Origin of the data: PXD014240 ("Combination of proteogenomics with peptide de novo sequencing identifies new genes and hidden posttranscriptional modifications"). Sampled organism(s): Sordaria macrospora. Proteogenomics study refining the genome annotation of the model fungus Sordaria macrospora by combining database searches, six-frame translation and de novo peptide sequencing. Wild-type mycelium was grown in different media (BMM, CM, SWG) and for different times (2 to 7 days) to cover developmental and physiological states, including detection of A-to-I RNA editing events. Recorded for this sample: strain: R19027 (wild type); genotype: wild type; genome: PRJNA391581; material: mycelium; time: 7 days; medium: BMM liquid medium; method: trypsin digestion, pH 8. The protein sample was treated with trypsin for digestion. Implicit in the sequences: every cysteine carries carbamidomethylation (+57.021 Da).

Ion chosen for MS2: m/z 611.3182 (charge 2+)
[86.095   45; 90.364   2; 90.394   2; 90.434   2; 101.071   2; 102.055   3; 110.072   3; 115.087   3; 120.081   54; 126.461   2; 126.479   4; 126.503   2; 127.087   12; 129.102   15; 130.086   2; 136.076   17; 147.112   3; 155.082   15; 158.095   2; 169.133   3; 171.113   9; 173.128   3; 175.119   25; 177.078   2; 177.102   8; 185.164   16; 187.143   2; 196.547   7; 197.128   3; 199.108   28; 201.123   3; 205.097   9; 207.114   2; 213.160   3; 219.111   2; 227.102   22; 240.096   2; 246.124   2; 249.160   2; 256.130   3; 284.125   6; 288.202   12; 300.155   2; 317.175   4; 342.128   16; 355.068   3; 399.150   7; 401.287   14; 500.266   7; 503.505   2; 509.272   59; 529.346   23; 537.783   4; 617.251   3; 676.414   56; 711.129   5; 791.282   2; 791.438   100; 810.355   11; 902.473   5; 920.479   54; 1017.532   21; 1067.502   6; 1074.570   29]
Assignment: FGPEDFQILR - 99%
PTMs: none; Chemical formula: C57H84N14O16; Monoisotopic mass: 1220.6190 Da; Termini: one end was not made by the enzyme
Ions assigned:
[86.095   45 = imm. L/I; 90.364   2 = ?; 90.394   2 = ?; 90.434   2 = ?; 101.071   2 = imm. Q; 102.055   3 = imm. E; 110.072   3 = ?; 115.087   3 = ?; 120.081   54 = imm. F; 126.461   2 = ?; 126.479   4 = ?; 126.503   2 = ?; 127.087   12 = internal GP-CO; 129.102   15 = ?; 130.086   2 = ?; 136.076   17 = ?; 147.112   3 = ?; 155.082   15 = internal GP; 158.095   2 = y_1-NH3; 169.133   3 = ?; 171.113   9 = ?; 173.128   3 = ?; 175.119   25 = y_1; 177.078   2 = ?; 177.102   8 = a_2; 185.164   16 = ?; 187.143   2 = ?; 196.547   7 = ?; 197.128   3 = ?; 199.108   28 = internal PE-CO; 201.123   3 = ?; 205.097   9 = b_2; 207.114   2 = ?; 213.160   3 = ?; 219.111   2 = ?; 227.102   22 = internal PE; 240.096   2 = ?; 246.124   2 = ?; 249.160   2 = ?; 256.130   3 = ?; 284.125   6 = internal GPE; 288.202   12 = y_2; 300.155   2 = ?; 317.175   4 = ?; 342.128   16 = internal PED; 355.068   3 = ?; 399.150   7 = internal GPED; 401.287   14 = y_3; 500.266   7 = y_8-H2O²⁺; 503.505   2 = ?; 509.272   59 = y_8²⁺; 529.346   23 = y_4; 537.783   4 = y_9²⁺; 617.251   3 = ?; 676.414   56 = y_5; 711.129   5 = ?; 791.282   2 = ?; 791.438   100 = y_6; 810.355   11 = ?; 902.473   5 = y_7-H2O; 920.479   54 = y_7; 1017.532   21 = y_8; 1067.502   6 = ?; 1074.570   29 = ?]